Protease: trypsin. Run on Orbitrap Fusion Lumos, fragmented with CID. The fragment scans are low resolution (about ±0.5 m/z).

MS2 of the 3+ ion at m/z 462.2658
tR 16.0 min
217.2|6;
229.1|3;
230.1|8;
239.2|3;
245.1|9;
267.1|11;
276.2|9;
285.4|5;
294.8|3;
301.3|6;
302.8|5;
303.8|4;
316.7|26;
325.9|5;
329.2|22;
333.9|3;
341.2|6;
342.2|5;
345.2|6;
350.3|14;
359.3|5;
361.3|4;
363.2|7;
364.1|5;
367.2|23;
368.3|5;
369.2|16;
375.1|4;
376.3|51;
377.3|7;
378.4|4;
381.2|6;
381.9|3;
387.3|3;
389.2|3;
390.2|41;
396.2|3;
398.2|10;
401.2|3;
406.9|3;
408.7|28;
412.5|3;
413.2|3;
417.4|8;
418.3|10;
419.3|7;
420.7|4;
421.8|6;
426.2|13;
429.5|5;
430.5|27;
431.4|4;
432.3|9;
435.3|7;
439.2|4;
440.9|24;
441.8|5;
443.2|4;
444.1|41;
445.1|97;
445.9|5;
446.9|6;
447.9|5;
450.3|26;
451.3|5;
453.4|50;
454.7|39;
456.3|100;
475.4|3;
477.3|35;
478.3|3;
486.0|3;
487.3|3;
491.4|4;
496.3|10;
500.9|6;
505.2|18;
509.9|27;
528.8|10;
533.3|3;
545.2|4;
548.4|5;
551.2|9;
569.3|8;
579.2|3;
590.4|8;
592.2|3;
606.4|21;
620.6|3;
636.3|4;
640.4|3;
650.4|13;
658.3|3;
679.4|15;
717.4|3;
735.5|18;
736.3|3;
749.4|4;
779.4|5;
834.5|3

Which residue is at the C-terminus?
The residue is lysine (K).

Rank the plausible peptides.
1. [+229.1629]-HPSVEETK[+229.1629] [99%]

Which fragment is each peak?
276.2	b3++
316.7	b4-H2O++
367.2	b1
376.3	y1
377.3	y1 isotope
390.2	b5++
408.7	y5-H2O++
454.7	b6++
456.3	p-H2O+++
477.3	y2
478.3	y2 isotope
496.3	b7-H2O++
505.2	b7++
509.9	y7++
551.2	b3
606.4	y3
650.4	b4
735.5	y4
736.3	y4 isotope
779.4	b5
834.5	y5

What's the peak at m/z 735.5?
The peak at m/z 735.5 is assigned to y4, which represents the last 4 residues (EETK), charge 1+.

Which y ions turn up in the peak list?
y1, y2, y3, y4, y5 and y7.